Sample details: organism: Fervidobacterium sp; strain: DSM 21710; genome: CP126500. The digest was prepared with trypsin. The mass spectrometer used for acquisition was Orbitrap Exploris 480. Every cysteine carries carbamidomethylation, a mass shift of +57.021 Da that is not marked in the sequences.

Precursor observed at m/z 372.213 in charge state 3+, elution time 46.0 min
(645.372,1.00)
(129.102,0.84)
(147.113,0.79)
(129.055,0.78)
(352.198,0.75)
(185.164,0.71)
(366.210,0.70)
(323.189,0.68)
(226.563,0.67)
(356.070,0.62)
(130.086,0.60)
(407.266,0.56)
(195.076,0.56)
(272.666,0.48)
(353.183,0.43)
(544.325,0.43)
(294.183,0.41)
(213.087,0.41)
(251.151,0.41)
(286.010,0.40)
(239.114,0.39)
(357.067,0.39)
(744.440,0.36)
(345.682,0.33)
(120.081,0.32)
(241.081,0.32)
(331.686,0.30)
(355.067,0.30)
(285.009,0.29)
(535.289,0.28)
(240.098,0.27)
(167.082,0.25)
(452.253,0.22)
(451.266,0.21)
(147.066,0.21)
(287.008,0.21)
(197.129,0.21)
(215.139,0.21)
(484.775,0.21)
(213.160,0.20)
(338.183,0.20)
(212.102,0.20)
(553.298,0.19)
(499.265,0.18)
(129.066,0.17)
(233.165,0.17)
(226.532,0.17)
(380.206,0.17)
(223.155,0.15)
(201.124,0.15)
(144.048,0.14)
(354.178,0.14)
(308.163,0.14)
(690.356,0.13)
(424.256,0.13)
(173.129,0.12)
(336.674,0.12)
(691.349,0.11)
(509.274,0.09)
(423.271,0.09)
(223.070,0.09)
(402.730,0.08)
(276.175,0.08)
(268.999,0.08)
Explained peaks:
ion	m/z
y1	147.113
y2	294.183
y3	407.266
y4	544.325
y4^2+	272.666
y5	645.372
y5^2+	323.189
y6	744.440
y1-H2O	129.102
y1-NH3	130.086
b2-H2O	240.098
b2-NH3	241.081
b3-H2O	353.183
b4-H2O	452.253
b5-H2O	553.298
b6-H2O	690.356
b6-H2O^2+	345.682
p-H2O^3+	366.210
internal VT-CO	173.129
internal LV-CO	185.164
internal VT	201.124
internal LV	213.160
internal HL-CO	223.155
internal TH	239.114
internal HL	251.151
internal VTH	338.183
internal THL	352.198
internal LVTH	451.266
internal THLF	499.265
immonium F	120.081
Suggested sequence: QELVTHLFK (confidence 0.99)
Modified residues: none; Molecular formula: C52H83N13O14; Monoisotopic mass: 1113.6182 Da; Bond coverage: 6 of 8; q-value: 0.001; Neutral mass: 1113.617 Da